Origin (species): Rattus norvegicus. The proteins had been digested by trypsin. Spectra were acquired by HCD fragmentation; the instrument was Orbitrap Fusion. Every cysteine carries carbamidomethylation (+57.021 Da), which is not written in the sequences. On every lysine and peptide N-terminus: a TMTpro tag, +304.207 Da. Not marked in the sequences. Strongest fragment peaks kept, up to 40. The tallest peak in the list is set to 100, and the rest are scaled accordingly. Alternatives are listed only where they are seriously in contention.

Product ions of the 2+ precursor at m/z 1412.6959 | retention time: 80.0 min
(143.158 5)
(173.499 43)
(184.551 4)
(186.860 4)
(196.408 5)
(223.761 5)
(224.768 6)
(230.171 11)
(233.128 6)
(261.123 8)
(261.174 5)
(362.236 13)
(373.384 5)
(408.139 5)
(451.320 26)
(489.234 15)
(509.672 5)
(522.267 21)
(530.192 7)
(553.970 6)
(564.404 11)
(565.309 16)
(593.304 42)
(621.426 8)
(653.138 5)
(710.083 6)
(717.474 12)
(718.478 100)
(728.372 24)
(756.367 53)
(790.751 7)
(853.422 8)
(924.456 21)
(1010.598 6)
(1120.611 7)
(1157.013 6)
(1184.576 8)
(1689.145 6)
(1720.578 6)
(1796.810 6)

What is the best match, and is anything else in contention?
GCAYPAPYLDEYGETDPGLK (prob. 0.99)

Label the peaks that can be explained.
- y4, 718.478
- b4, 756.367
- b3, 593.304
- y1, 451.320
- a4, 728.372
- b6, 924.456
- b2, 522.267
- a3, 565.309
- int(PYLD), 489.234
- b1, 362.236
- y2, 564.404
- int(YP), 261.123
- b5, 853.422
- y3, 621.426
- b8, 1184.576
- y8, 1120.611
- int(YP-CO), 233.128
- int(DEY), 408.139

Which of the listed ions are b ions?
b1, b2, b3, b4, b5, b6 and b8.

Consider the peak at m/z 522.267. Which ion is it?
The peak at m/z 522.267 belongs to b2, i.e. the first 2 residues (GC), charge 1+.